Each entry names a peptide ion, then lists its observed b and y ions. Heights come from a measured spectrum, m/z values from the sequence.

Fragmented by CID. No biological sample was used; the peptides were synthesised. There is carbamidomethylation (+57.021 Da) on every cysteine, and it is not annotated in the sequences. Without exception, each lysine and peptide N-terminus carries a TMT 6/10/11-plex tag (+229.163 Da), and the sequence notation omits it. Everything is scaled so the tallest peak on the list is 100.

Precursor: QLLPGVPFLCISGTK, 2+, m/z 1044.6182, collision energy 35
358.23 20 b(1)
376.28 3 y(1)
471.31 42 b(2)
477.32 2 y(2)
534.34 5 y(3)
584.40 75 b(3)
621.38 9 y(4)
626.35 3 y(9)++
681.45 2 b(4)
734.46 6 y(5)
738.47 15 b(5)
752.92 5 y(12)++
809.47 16 y(13)++
837.54 41 b(6)
894.49 11 y(6)
934.59 1 b(7)
1007.58 8 y(7)
1081.66 2 b(8)
1154.64 2 y(8)
1194.74 3 b(9)
1251.70 90 y(9)
1350.77 4 y(10)
1354.78 2 b(10)
1407.79 6 y(11)
1467.86 2 b(11)
1504.84 100 y(12)
1554.89 2 b(12)
1617.92 8 y(13)
1712.96 2 b(14)
1731.01 5 y(14)

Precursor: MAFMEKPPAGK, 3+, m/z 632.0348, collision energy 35
301.20 2 y(4)++
349.72 12 y(5)++
361.21 10 b(1)
376.28 4 y(1)
432.25 7 b(2)
433.30 13 y(2)
504.33 5 y(3)
528.35 24 y(6)++
579.32 10 b(3)
592.87 6 y(7)++
598.83 100 b(6)++
601.39 17 y(4)
647.36 4 b(7)++
658.39 10 y(8)++
698.44 55 y(5)
710.36 4 b(4)
731.40 6 b(9)++
731.93 18 y(9)++
759.91 2 b(10)++
767.45 21 y(10)++
839.40 21 b(5)
1196.66 5 b(6)

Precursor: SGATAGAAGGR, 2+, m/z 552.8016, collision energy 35
175.12 16 y(1)
216.12 1 y(5)++
232.14 3 y(2)
289.16 14 y(3)
317.20 15 b(1)
330.67 3 y(8)++
360.20 10 y(4)
374.22 12 b(2)
394.70 2 y(10)++
431.24 5 y(5)
445.26 34 b(3)
488.26 29 y(6)
546.31 100 b(4)
559.29 20 y(7)
617.35 21 b(5)
660.34 20 y(8)
674.37 28 b(6)
731.38 12 y(9)
745.40 52 b(7)
788.40 48 y(10)
816.44 44 b(8)
873.46 21 b(9)
930.48 36 b(10)

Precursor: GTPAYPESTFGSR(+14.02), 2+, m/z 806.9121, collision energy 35
287.19 8 b(1)
333.19 2 y(3)
388.24 38 b(2)
480.26 3 y(4)
529.25 2 y(9)++
556.33 27 b(4)
581.30 3 y(5)
613.30 1 y(11)++
663.82 1 y(12)++
668.34 32 y(6)
719.39 68 b(5)
894.43 73 y(8)
945.49 28 b(7)
1032.52 5 b(8)
1057.49 17 y(9)
1128.53 5 y(10)
1133.57 7 b(9)
1225.58 100 y(11)
1280.64 5 b(10)
1326.63 6 y(12)
1337.66 4 b(11)
1424.69 8 b(12)